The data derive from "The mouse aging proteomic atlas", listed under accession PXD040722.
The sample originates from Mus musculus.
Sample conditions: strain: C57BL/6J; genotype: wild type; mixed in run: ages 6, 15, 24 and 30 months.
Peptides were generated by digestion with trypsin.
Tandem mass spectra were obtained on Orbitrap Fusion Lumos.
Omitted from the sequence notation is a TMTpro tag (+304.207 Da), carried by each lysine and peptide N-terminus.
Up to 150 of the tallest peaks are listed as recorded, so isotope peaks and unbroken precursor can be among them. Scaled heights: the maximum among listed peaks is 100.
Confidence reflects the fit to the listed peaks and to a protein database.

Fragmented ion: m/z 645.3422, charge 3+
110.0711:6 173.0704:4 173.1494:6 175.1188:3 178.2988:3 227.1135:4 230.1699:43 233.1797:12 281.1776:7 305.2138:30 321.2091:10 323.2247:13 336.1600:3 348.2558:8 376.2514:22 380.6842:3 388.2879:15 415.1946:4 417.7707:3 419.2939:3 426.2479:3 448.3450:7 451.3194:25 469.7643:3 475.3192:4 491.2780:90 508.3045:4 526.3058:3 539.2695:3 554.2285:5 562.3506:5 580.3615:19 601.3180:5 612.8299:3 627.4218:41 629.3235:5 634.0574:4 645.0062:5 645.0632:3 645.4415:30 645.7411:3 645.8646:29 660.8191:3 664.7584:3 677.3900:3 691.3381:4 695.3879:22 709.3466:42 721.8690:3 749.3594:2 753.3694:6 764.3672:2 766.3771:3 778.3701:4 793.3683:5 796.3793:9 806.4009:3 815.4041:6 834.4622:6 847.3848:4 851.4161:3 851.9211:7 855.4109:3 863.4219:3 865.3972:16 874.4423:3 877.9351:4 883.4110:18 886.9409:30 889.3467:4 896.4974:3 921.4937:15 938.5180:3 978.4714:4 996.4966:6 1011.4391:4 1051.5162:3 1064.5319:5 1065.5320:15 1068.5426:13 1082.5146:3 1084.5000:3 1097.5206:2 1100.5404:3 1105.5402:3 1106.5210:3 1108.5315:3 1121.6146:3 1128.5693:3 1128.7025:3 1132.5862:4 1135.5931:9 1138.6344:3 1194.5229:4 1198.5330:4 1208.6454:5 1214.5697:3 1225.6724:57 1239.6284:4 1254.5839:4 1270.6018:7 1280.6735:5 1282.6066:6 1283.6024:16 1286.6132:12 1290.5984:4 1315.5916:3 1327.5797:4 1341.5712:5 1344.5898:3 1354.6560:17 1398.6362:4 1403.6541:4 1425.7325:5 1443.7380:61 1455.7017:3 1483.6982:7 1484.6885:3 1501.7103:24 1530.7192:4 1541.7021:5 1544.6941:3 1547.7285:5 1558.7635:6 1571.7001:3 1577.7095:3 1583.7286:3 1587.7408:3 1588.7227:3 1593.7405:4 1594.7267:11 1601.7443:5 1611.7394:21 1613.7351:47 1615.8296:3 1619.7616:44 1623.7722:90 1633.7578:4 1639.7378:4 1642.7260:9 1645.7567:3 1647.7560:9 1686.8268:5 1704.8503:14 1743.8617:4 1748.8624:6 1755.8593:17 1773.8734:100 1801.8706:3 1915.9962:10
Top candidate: ADW(+31.99)SSLSRDEK (0.90)
Formula: C70[13C]14H134N18[15N]4O29
Error: +0.5 ppm
Explained intensity: 34%
Backbone bonds with an ion: 10 of 10
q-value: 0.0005
Protein match: Cytochrome c oxidase subunit 4 isoform 1, mitochondrial (Cox4i1, P19783)
Protein positions: 68-78
Stretches of unproven order: none
Explained peaks: 305.2138 [cleaved tag], 348.2558 [a1], 376.2514 [b1], 426.2479 [y4²⁺], 451.3194 [y1], 469.7643 [y5²⁺], 491.2780 [b2], 526.3058 [y6²⁺], 562.3506 [y2-H2O], 580.3615 [y2], 691.3381 [b3-H2O], 695.3879 [y3], 709.3466 [b3], 778.3701 [b4-H2O], 796.3793 [b4], 834.4622 [y4-NH3], 855.4109 [a5], 865.3972 [b5-H2O], 883.4110 [b5], 921.4937 [y5-NH3], 938.5180 [y5], 996.4966 [b6], 1121.6146 [y7-NH3], 1138.6344 [y7], 1208.6454 [y8-NH3], 1225.6724 [y8], 1239.6284 [b8], 1354.6560 [b9], 1425.7325 [y9-H2O], 1443.7380 [y9], 1455.7017 [a10], 1483.6982 [b10], 1558.7635 [y10]